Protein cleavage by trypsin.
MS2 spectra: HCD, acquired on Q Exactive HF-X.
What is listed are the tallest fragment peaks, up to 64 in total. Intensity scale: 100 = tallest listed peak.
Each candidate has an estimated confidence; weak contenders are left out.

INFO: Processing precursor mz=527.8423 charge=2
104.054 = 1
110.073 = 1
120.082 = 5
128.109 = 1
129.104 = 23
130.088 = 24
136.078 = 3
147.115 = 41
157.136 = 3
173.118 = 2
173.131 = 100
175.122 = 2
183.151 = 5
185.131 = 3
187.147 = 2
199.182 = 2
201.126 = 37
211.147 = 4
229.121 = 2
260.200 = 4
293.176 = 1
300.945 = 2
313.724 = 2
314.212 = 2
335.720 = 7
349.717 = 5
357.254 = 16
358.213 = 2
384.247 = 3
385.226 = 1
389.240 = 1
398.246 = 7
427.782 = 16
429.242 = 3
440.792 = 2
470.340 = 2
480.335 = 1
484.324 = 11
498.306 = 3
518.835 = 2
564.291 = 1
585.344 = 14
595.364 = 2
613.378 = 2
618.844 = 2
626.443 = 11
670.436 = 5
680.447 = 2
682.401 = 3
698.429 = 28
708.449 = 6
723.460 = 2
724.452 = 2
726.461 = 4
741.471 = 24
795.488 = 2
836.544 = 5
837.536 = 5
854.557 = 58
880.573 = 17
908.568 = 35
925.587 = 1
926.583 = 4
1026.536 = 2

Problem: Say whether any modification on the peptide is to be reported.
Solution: No modification to report.

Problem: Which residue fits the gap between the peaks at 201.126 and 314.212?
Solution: Delta = 113.086; match: leucine or isoleucine (L/I) (residue mass 113.084).

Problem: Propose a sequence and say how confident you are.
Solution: SLLDRLPLK (high)

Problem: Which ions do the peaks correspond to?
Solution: 129.104 = y1-H2O, 130.088 = y1-NH3, 147.115 = y1, 173.131 = a2, 183.151 = internal LP-CO, 201.126 = b2, 211.147 = internal LP, 229.121 = internal LD, 260.200 = y2, 293.176 = b5^2, 313.724 = y5^2, 314.212 = b3, 349.717 = b6^2, 357.254 = y3, 385.226 = internal LDR, 389.240 = b7-H2O^2, 398.246 = b7^2, 427.782 = y7^2, 429.242 = b4, 470.340 = y4, 480.335 = internal RLPL, 484.324 = y8^2, 498.306 = internal LLDR, 518.835 = prec-H2O^2, 585.344 = b5, 626.443 = y5, 670.436 = a6, 698.429 = b6, 723.460 = y6-H2O, 724.452 = y6-NH3, 741.471 = y6, 795.488 = b7, 836.544 = y7-H2O, 837.536 = y7-NH3, 854.557 = y7, 880.573 = a8, 908.568 = b8